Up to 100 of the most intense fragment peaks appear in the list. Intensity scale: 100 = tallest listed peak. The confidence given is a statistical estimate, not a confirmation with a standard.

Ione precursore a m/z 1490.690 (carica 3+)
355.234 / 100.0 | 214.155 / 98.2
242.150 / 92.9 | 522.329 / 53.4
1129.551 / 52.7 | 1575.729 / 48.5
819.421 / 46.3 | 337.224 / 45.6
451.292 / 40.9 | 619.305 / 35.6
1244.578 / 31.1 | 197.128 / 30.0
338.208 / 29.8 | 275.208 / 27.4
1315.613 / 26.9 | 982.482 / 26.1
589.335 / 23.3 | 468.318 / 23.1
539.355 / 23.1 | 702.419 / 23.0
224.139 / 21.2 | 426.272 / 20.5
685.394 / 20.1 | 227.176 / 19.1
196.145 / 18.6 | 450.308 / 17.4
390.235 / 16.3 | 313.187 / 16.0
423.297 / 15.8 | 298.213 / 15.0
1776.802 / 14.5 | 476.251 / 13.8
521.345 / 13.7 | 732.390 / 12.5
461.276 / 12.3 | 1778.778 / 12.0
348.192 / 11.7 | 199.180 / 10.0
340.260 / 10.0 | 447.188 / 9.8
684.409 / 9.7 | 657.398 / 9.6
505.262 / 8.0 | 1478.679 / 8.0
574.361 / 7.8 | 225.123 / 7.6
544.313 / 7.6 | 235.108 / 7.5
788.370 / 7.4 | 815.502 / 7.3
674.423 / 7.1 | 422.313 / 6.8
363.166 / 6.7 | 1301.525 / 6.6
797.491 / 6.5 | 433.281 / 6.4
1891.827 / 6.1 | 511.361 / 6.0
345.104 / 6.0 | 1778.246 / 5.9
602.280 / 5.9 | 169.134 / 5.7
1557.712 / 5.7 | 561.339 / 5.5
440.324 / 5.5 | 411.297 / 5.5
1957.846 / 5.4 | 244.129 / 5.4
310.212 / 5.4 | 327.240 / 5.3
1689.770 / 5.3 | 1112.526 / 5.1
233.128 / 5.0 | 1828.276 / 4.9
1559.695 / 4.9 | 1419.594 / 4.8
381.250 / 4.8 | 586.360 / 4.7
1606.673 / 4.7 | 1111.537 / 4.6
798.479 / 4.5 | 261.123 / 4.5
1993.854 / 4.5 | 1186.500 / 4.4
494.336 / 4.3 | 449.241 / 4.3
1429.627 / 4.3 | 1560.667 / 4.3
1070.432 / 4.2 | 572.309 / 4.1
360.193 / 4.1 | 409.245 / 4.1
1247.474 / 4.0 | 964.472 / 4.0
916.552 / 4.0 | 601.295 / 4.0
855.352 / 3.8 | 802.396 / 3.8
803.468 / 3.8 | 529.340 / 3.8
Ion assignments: y(2)+ +KK = 275.21; y(3)+ +D = 390.24; y(4)+ +D = 505.26; y(5)+ +N = 619.31; y(6)+ +I = 732.39; y(7)+ +S = 819.42; y(8)+ +Y = 982.48; y(9)+ +F = 1129.55; y(10)+ +D = 1244.58; y(11)+ +A = 1315.61; y(12)+ +Y = 1478.68; y(13)+ +P = 1575.73; y(13)++ = 788.37; y(14)+ +N = 1689.77; y(15)+ +S = 1776.80; y(16)+ +D = 1891.83; y(32)++ = 1828.28; b(2)+ +QI = 242.15; b(3)+ +L = 355.23; b(4)+ +I = 468.32; b(5)+ +A = 539.36; b(6)+ +Y = 702.42; b(7)+ +I = 815.50; b(8)+ +T = 916.55; y(4)-H2O++ = 244.13; y(5)-H2O+ = 601.30; y(5)-NH3+ = 602.28; y(7)-NH3+ = 802.40; y(8)-H2O+ = 964.47; y(9)-H2O+ = 1111.54; y(9)-NH3+ = 1112.53; y(13)-H2O+ = 1557.71; y(34)-NH3++ = 1957.85; b(2)-H2O+ = 224.14; b(2)-NH3+ = 225.12; b(3)-H2O+ = 337.22; b(3)-NH3+ = 338.21; b(4)-H2O+ = 450.31; b(4)-NH3+ = 451.29; b(5)-H2O+ = 521.35; b(5)-NH3+ = 522.33; b(6)-H2O+ = 684.41; b(6)-NH3+ = 685.39; b(7)-H2O+ = 797.49; b(7)-NH3+ = 798.48; a(2)+ = 214.16; a(3)+ = 327.24; a(4)+ = 440.32; a(5)+ = 511.36; a(6)+ = 674.42; internal IL-CO = 199.18; internal IL = 227.18; internal PY-CO = 233.13; internal AY = 235.11; internal PY = 261.12; internal LIA = 298.21; internal ILI = 340.26; internal NDD = 345.10; internal IAY = 348.19; internal ILIA = 411.30; internal PYAD = 447.19; internal AYIT = 449.24; internal LIAY = 461.28
Leading candidate: QILIAYITGATNGWDHNYDALTM[Oxidation]DSNPYADFYSINDDKK
Certainty: 0.99
Chemical formula: C199H289N49O67S
Intensity explained: 80%
Bond coverage: 22 of 38
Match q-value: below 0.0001

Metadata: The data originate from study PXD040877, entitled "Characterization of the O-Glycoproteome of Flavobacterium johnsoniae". Sample: Flavobacterium johnsoniae UW101. Recorded for this sample: strain: UW101; extract: SDS-PAGE gel bands, trypsin digest. Proteins were proteolysed with trypsin. Spectra were acquired on Orbitrap Fusion Lumos.